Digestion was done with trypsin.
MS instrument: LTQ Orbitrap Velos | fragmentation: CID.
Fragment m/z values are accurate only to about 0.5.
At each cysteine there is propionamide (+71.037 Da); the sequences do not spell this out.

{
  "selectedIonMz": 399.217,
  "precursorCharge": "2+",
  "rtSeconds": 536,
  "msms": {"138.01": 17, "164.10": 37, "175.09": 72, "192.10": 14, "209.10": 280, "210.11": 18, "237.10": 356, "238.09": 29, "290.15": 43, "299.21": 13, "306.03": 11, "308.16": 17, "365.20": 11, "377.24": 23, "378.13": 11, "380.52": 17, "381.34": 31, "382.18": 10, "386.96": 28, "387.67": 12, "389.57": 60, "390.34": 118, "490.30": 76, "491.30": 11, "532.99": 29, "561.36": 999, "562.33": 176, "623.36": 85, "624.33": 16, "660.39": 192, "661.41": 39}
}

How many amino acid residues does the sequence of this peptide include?
Peptide length = 7 residues.

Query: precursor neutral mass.
The calculation (m/z − 1.00728) × 2 returns 796.419 Da.

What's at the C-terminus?
That is arginine (R).

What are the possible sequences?
#1 HVASLDR | high, 99%

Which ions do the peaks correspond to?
[(175.09, "y1"), (209.10, "a2"), (237.10, "b2"), (377.24, "b4-18"), (390.34, "precursor-18^2"), (561.36, "y5"), (562.33, "y5 isotope"), (623.36, "b6"), (624.33, "b6 isotope"), (660.39, "y6"), (661.41, "y6 isotope")]

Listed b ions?
b2 and b6.

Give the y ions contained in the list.
y1, y5 and y6.